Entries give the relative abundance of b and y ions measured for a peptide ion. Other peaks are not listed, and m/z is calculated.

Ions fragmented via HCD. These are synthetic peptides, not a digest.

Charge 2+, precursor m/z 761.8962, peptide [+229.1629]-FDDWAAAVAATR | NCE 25
175.119	19	y1
377.239	16	b1
418.241	7	y4
492.266	44	b2
588.346	6	y6
607.292	100	b3
659.383	8	y7
730.421	16	y8
793.372	8	b4
864.409	7	b5
916.500	73	y9
935.446	6	b6
1006.483	8	b7
1031.527	25	y10
1105.552	8	b8
1146.554	10	y11
1176.589	4	b9
1348.673	4	b11

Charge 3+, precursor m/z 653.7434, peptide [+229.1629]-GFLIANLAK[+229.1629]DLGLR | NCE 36
175.119	27	y1
287.192	7	b1
288.203	1	y2
345.224	5	y3
434.260	13	b2
458.309	84	y4
465.800	1	y6^2
501.319	4	y7^2
547.344	27	b3
557.861	4	y8^2
573.336	5	y5
614.882	5	y9^2
650.401	8	y10^2
660.428	20	b4
693.947	11	b9^2
706.943	8	y11^2
731.465	13	b5
751.461	100	b10^2
763.485	7	y12^2
808.003	7	b11^2
836.514	20	b12^2
837.019	19	y13^2
845.508	18	b6
893.056	19	b13^2
930.593	5	y6
958.592	6	b7
1001.630	7	y7
1029.629	2	b8
1114.715	2	y8
1228.757	6	y9
1299.795	8	y10
1412.879	4	y11

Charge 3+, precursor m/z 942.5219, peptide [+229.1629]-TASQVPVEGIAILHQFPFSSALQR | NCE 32
175.119	17	y1
331.218	10	b1
489.287	5	b3
574.331	7	y5
617.346	22	b4
659.339	40	y11^2
715.881	16	y12^2
716.414	100	b5
772.423	16	y13^2
807.941	19	y14^2
808.431	12	y7
823.477	24	b14^2
864.483	14	y15^2
887.507	60	b15^2
892.994	7	y16^2
905.484	91	y8
912.535	12	b7
961.041	36	b16^2
1041.578	12	b8
1052.552	55	y9
1055.576	12	y19^2
1098.599	22	b9
1180.611	38	y10
1282.720	19	b11
1317.670	38	y11
1430.754	14	y12
1508.889	10	b13

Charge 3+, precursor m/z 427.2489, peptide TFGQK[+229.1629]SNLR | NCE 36
175.119	32	y1
249.123	7	b2
288.203	6	y2
402.246	3	y3
423.772	11	y5^2
487.801	10	y6^2
489.278	14	y4
516.312	100	y7^2
589.846	13	y8^2
878.493	5	b6

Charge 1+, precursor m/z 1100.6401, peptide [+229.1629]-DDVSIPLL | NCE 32
245.186	1	y2
342.239	5	y3
345.197	6	b1
455.323	1	y4
460.224	34	b2
559.292	23	b3
646.325	100	b4
759.409	68	b5
856.461	6	b6
969.545	8	b7

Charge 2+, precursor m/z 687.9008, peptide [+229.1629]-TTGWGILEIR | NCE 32
175.119	31	y1
288.203	100	y2
331.218	16	b1
417.246	2	y3
432.266	9	b2
489.287	6	b3
530.330	4	y4
643.414	2	y5
675.366	10	b4
700.435	8	y6
732.388	19	b5
845.472	35	b6
886.515	5	y7
943.536	12	y8
958.556	22	b7
1044.584	24	y9
1087.599	85	b8
1200.683	13	b9

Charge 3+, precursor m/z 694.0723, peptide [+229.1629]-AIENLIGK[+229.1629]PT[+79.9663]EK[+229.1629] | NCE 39
301.207	56	b1
376.276	44	y1
414.291	57	b2
505.318	42	y2
543.334	29	b3
599.336	6	y6^2
649.416	100	b8^2
657.377	54	b4
770.461	42	b5
883.545	23	b6
940.567	14	b7

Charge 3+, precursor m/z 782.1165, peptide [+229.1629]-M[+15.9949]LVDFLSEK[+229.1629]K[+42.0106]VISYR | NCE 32
175.119	28	y1
338.182	5	y2
377.206	12	b1
425.214	15	y3
490.290	5	b2
538.298	10	y4
582.869	26	y7^2
589.358	5	b3
637.367	6	y5
647.390	12	y8^2
690.906	20	y9^2
704.385	28	b4
747.448	17	y10^2
769.439	6	b9^2
807.472	16	y6
820.982	100	y11^2
851.453	6	b5
854.491	10	b10^2
878.496	18	y12^2
904.026	11	b11^2
928.030	18	y13^2
960.568	9	b12^2
984.572	29	y14^2

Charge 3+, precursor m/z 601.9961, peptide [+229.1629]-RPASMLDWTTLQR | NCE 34
175.119	24	y1
321.200	4	b4^2
386.720	8	b5^2
416.262	4	y3
443.263	8	b6^2
500.776	100	b7^2
517.309	12	y4
593.816	8	b8^2
618.357	24	y5
641.393	4	b4
644.339	8	b9^2
694.863	12	b10^2
804.436	28	y6
919.463	12	y7
1000.545	4	b7

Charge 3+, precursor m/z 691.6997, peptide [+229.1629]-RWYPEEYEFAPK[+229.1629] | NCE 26
237.168	25	y2^2
272.686	5	y3^2
368.211	3	b3^2
376.276	8	y1
386.271	1	b1
416.737	2	b4^2
473.328	100	y2
481.258	10	b5^2
492.274	1	y6^2
544.366	29	y3
545.780	22	b6^2
627.311	18	b7^2
669.843	3	y9^2
735.414	4	b3
751.374	8	y10^2
765.367	64	b9^2
800.885	98	b10^2
820.477	9	y5
961.509	2	b5
983.540	6	y6
1090.552	4	b6
1112.583	3	y7
1253.615	3	b7
1338.678	1	y9
1382.658	7	b8
1529.726	2	b9
1600.763	4	b10

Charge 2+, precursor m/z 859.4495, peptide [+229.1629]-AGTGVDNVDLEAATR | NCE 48
175.119	100	y1
276.167	24	y2
301.207	58	b1
347.204	15	y3
358.229	42	b2
418.241	63	y4
459.276	38	b3
516.298	68	b4
547.283	14	y5
615.366	33	b5
660.367	82	y6
730.393	79	b6
775.394	9	y7
844.436	51	b7
988.506	21	y9
1058.532	33	b9
1259.623	6	y12

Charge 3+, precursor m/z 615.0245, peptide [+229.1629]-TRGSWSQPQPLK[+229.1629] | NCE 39
244.163	1	b2^2
272.674	1	b3^2
293.710	8	y3^2
316.190	1	b4^2
376.276	47	y1
406.266	1	y5^2
409.230	2	b5^2
452.746	10	b6^2
487.319	2	b2
489.360	18	y2
516.775	34	b7^2
565.301	10	b8^2
586.413	100	y3
629.331	13	b9^2
631.372	1	b4
714.471	3	y4
811.524	9	y5
817.452	2	b5
904.484	6	b6
1032.542	10	b7
1257.654	1	b9

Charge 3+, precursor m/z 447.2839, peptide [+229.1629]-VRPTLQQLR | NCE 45
175.119	100	y1
243.174	10	b2^2
288.203	16	y2
291.700	2	b3^2
329.239	40	b1
342.224	17	b4^2
398.766	14	b5^2
416.262	16	y3
428.256	1	y7^2
462.795	21	b6^2
485.340	4	b2
506.307	2	y8^2
526.824	4	b7^2
544.320	27	y4
583.366	2	b8^2
657.404	19	y5
683.440	3	b4
758.452	13	y6
796.524	5	b5
855.505	28	y7
924.583	4	b6

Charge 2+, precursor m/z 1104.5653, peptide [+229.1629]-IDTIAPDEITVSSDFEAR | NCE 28
175.119	9	y1
246.156	28	y2
343.254	31	b1
375.199	2	y3
458.281	82	b2
522.267	55	y4
559.329	26	b3
637.294	4	y5
672.413	69	b4
724.326	5	y6
743.450	100	b5
768.862	1	y14^2
811.358	11	y7
910.427	3	y8
955.530	33	b7
1011.474	11	y9
1084.572	10	b8
1124.558	10	y10
1197.656	10	b9
1253.601	28	y11
1298.704	5	b10
1368.628	3	y12
1397.773	7	b11
1465.681	54	y13
1536.718	31	y14
1649.802	5	y15
1686.864	9	b14
1750.849	12	y16
1865.876	7	y17
1962.974	3	b16